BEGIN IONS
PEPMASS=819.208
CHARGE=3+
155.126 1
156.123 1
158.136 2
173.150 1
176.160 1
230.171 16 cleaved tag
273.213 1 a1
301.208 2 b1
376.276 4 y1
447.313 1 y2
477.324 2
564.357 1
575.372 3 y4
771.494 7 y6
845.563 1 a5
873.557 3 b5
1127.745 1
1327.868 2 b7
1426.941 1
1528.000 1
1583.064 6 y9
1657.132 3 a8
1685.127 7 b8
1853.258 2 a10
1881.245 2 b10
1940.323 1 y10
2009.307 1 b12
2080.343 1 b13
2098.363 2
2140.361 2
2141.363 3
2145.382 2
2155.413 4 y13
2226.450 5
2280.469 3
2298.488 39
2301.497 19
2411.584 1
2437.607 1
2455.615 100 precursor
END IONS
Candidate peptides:
  (+229.16)-AGGTK(+229.16)PK(+229.16)K(+229.16)PVGAAK(+229.16), 99%
PTMs: a TMT 6/10/11-plex tag on the N-terminus, a TMT 6/10/11-plex tag on K5, a TMT 6/10/11-plex tag on K7, a TMT 6/10/11-plex tag on K8 and a TMT 6/10/11-plex tag on K14
Monoisotopic mass: 2454.6024 Da
Explained intensity: 65%
Bond coverage: 8 of 13
Residues whose order the peaks leave open: G2-T4, P6-K7, P9-V10, G11-A12

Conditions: The specimen is from Homo sapiens. The protease here was trypsin. MS instrument: Q Exactive HF-X. Fragment peaks have been charge-reduced to 1+ wherever their charge could be determined.